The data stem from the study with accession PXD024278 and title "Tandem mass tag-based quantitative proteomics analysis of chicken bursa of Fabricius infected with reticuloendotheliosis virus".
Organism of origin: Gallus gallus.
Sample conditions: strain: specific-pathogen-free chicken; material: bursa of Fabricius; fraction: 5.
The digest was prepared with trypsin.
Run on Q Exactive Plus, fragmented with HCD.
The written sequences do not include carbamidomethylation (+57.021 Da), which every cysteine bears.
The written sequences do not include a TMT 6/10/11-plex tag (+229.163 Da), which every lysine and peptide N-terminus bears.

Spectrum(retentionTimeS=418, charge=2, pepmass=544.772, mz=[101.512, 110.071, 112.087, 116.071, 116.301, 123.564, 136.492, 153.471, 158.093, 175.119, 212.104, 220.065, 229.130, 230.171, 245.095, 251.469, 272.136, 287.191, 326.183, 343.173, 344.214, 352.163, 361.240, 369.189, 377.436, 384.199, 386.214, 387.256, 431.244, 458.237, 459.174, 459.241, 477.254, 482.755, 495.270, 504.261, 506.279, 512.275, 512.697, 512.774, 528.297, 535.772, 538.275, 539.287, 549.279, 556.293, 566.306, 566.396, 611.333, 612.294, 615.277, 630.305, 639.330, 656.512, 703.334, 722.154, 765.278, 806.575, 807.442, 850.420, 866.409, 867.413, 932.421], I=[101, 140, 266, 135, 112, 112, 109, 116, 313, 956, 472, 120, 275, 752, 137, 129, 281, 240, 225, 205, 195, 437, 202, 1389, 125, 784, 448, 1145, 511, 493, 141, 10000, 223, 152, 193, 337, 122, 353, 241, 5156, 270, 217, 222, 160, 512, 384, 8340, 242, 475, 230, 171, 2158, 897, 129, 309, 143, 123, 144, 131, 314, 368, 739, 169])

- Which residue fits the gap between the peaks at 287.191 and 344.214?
  The gap amounts to 57.023; the matching residue is glycine (G) at residue mass 57.021.

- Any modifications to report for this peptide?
  Yes, record oxidation on M5.

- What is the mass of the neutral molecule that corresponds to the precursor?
  It is 1087.529 Da, since (m/z − 1.00728) × 2 gives that value.

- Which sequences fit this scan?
  GGDPM(ox)PNR (confidence 99%)

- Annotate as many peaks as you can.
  {"112.087": "imm R-NH3", "158.093": "y1-NH3", "175.119": "y1", "230.171": "cleaved tag", "272.136": "y2-NH3", "287.191": "b1", "344.214": "b2", "369.189": "y3-NH3", "386.214": "y3", "431.244": "a3", "459.241": "b3", "512.774": "prec-CH4SO++", "528.297": "a4", "535.772": "prec-H2O++", "556.293": "b4", "566.306": "y5-CH4SO", "630.305": "y5", "639.330": "b5-CH4SO", "703.334": "b5"}

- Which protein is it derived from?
  Cell division cycle and apoptosis regulator protein 1 (CCAR1, A0A8V0ZTK7), residues 308 to 315 (other genes whose proteins hold it: 1).

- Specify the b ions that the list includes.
  b1, b2, b3, b4 and b5.

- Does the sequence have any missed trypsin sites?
  Count: 0.

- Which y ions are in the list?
  y1, y3 and y5.